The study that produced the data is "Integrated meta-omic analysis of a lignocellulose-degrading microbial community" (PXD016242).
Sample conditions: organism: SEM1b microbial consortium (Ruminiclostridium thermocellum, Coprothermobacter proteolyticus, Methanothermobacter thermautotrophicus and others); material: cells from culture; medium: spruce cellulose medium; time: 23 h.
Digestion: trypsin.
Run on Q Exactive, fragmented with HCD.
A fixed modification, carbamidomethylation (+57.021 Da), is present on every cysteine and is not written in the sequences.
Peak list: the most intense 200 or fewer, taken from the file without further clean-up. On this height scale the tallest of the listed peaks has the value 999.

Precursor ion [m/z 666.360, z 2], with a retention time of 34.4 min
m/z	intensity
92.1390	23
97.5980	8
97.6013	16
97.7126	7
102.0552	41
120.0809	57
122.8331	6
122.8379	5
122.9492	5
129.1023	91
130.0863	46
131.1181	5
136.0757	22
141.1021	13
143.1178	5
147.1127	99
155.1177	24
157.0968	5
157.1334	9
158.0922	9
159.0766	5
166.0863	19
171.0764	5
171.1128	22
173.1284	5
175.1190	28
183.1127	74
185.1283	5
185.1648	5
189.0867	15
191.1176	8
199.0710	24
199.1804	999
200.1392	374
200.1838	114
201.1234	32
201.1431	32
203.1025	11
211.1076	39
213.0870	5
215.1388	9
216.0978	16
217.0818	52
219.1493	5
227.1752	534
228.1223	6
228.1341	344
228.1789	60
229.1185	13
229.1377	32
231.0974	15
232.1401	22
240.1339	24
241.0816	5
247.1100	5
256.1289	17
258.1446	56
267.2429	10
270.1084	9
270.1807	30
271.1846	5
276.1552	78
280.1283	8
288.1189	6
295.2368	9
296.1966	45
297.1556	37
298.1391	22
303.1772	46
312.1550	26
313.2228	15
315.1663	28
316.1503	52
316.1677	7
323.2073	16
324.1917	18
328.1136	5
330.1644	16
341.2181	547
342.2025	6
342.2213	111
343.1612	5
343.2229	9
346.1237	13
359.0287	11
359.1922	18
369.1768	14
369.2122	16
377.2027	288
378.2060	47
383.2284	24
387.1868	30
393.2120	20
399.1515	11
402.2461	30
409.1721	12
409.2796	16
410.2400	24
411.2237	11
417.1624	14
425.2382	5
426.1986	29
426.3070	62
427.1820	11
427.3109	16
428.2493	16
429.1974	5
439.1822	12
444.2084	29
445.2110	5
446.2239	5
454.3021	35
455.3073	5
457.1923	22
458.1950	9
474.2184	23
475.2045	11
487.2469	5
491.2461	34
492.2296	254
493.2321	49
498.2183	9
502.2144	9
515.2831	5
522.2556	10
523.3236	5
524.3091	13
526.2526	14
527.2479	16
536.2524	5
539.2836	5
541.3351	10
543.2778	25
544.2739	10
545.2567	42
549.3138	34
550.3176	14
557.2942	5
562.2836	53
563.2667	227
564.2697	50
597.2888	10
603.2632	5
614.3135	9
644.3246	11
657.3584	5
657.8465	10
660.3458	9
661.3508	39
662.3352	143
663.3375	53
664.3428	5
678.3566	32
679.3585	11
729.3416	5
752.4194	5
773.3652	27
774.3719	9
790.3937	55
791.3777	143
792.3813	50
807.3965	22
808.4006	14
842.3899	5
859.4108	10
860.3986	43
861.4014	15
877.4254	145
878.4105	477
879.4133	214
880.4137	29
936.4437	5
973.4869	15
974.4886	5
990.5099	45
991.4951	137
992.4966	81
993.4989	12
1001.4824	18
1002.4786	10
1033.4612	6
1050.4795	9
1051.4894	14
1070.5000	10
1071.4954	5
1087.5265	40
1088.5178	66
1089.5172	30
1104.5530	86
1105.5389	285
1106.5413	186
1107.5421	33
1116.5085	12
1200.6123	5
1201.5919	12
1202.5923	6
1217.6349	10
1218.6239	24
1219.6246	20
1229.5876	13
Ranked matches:
#1 LLNLSEVAN[+0.9840]TEK (confidence 0.99)
Mods: deamidation on N9
Chemical formula: C57H98N14O22
Calculated mass: 1330.6980 Da
Explained intensity: 82%
Protein: Pyrophosphate--fructose 6-phosphate 1-phosphotransferase (pfp, A3DCA6)
Observed mass: 1330.705 Da
Labelled peaks:
199.1804  a2
341.2181  b3
227.1752  b2
878.4105  y8
200.1392  int LN-CO
228.1341  int LN
377.2027  y3
1105.5389  y10
492.2296  y4
563.2667  y5
879.4133  y8 M+1
1106.5413  y10 M+1
662.3352  y6
791.3777  y7
991.4951  y9
200.1838  a2 M+1
342.2213  b3 M+1
147.1127  y1
129.1023  y1-H2O
992.4966  y9 M+1
276.1552  y2
183.1127  int LS-H2O
1088.5178  y10-NH3
426.3070  a4
228.1789  b2 M+1
258.1446  y2-H2O
663.3375  y6 M+1
217.0818  int SE
316.1503  int SEV
564.2697  y5 M+1
792.3813  y7 M+1
493.2321  y4 M+1
378.2060  y3 M+1
130.0863  y1-NH3
860.3986  y8-H2O
545.2567  y5-H2O
102.0552  E immonium
1087.5265  y10-H2O
211.1076  int EV-H2O
297.1556  int NLS-H2O
454.3021  b4
1107.5421  y10 M+2
201.1234  int LS
201.1431  int LN-CO M+1
229.1377  int LN M+1
387.1868  y7-H2O(2+)
1089.5172  y10-NH3 M+1
880.4137  y8 M+2
444.2084  int NLSE
315.1663  int NLS
773.3652  y7-H2O
312.1550  int LSE-H2O
1218.6239  y11
199.0710  int SE-H2O
474.2184  y4-H2O
171.1128  int VA
298.1391  int SEV-H2O
1219.6246  y11 M+1
359.1922  y3-H2O
324.1917  b3-NH3
428.2493  int LNLS
427.3109  a4 M+1
330.1644  int LSE
323.2073  b3-H2O
231.0974  int TE
861.4014  y8-H2O M+1
189.0867  int SE-CO
973.4869  y9-H2O
313.2228  a3
417.1624  int AN[+0.9840]TE
524.3091  b5-NH3
229.1185  int EV
346.1237  int N[+0.9840]TE
1201.5919  y11-NH3
993.4989  y9 M+2
644.3246  y6-H2O
475.2045  y4-NH3
203.1025  int TE-CO
541.3351  b5
657.8465  precursor-NH3(2+)
774.3719  y7-H2O M+1
270.1084  int AN[+0.9840]T-H2O
343.2229  b3 M+2
316.1677  int NLS M+1
288.1189  int AN[+0.9840]T
1202.5923  y11-NH3 M+1
328.1136  int N[+0.9840]TE-H2O
664.3428  y6 M+2
1200.6123  y11-H2O
173.1284  int LS-CO
143.1178  int VA-CO
455.3073  b4 M+1
487.2469  y9-H2O(2+)
523.3236  b5-H2O
974.4886  y9-H2O M+1
752.4194  b7-NH3
213.0870  int TE-H2O
445.2110  int NLSE M+1